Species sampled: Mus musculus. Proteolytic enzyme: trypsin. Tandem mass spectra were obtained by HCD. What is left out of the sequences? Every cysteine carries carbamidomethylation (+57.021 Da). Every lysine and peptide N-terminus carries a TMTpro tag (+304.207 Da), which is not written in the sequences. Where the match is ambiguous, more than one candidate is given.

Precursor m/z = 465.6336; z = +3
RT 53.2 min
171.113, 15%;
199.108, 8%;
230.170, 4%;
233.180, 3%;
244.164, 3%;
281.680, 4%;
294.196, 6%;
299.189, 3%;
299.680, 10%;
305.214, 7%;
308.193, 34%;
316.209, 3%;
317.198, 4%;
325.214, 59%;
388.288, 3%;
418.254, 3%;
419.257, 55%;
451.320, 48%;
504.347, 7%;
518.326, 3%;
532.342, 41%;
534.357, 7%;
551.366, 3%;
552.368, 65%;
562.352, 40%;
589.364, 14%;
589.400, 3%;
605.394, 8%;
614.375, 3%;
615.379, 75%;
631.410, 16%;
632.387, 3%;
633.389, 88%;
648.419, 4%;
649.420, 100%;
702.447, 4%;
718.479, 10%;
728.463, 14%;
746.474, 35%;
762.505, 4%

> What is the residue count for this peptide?
7 residues.

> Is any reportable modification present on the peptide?
No reportable modification.

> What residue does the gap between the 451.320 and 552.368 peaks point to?
The spacing of 101.048 matches threonine (T), whose residue mass is 101.048.

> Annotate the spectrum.
ion	m/z
y1	451.320
y2	552.368
y3	649.420
y3^2+	325.214
y4	762.505
b1	419.257
b2	532.342
b3	633.389
b4	746.474
y2-H2O	534.357
y3-H2O	631.410
y3-H2O^2+	316.209
b3-H2O	615.379
b4-H2O	728.463
a2	504.347
a3	605.394
a4	718.479
internal PT-CO	171.113
internal PT	199.108
intact tag	305.214

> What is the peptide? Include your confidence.
NLTLPTK
Estimated confidence: 0.99

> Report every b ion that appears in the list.
b1, b2, b3 and b4.

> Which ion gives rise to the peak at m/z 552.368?
The ion y2 accounts for m/z 552.368: the last 2 residues (TK), charge 1+.